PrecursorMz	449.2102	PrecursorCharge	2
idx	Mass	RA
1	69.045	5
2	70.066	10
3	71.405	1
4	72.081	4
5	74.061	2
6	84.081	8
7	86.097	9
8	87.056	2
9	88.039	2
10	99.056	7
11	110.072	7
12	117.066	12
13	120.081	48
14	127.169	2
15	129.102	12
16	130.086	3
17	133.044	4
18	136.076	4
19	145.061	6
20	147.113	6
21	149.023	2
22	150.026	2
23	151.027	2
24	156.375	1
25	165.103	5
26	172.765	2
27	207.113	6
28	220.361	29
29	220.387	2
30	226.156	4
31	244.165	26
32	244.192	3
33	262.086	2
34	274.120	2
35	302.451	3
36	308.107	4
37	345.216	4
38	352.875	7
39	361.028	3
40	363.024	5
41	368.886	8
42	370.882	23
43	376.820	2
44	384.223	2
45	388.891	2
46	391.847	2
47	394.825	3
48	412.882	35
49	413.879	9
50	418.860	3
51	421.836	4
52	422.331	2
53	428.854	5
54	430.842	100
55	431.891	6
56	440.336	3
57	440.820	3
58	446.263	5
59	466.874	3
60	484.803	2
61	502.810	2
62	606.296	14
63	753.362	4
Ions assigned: 147.113 = y1 +K; 244.165 = y2 +P; 345.216 = y3 +T; 446.263 = y4 +T; 606.296 = y5 +C(+57.02); 753.362 = y6 +F; 145.061 = b2 +GS; 129.102 = y1-H2O; 130.086 = y1-NH3; 226.156 = y2-H2O; 274.120 = b3-H2O; 117.066 = a2; 70.066 = Imm-P; 74.061 = Imm-T; 84.081 = Imm-K-NH3; 120.081 = Imm-F; 133.044 = Imm-C(cam)
Best candidate: GSFC(+57.02)TTPK [99%]
Modified residues: carbamidomethylation on C4; Molecular formula: C38H60N10O13S; Calculated mass: 896.4062 Da; Mass error: -0.4 ppm; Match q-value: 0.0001; Source protein: Alpha-1,2-mannosyltransferase MNN5 (MNN5, P46982); Location: 535-542; Observed mass: 896.406 Da

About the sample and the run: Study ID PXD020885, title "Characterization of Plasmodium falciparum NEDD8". The biological material was derived from Saccharomyces cerevisiae. The sample: strain: BY4741; material: anti-HA immunoprecipitate of cell lysate; genotype: wild type; treatment: anti-HA immunoprecipitation; medium: YPD; extract: in-gel tryptic digest. Protein digestion was performed with trypsin. Which instrument and fragmentation? Q Exactive HF and HCD.